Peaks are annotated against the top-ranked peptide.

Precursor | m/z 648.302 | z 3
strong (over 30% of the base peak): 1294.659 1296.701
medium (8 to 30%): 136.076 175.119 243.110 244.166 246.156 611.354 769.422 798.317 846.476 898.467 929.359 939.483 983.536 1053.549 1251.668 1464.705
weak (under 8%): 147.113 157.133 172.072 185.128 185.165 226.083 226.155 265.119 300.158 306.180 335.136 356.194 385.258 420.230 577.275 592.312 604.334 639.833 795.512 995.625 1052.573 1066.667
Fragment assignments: no assignments
Candidate sequences: no peptide assigned
Measured neutral mass: 1941.884 Da

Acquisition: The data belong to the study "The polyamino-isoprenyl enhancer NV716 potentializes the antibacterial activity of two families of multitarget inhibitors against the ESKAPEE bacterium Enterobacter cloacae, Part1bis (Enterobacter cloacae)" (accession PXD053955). Taxon: Enterobacter cloacae. The sample: strain: ATCC 23355; material: cell lysate; extract: streptavidin enrichment of click-labelled proteins. The proteins underwent trypsin digestion. The experiment used Q Exactive Plus as its mass spectrometer. Charge deconvolution was applied to those fragments whose charge was readable.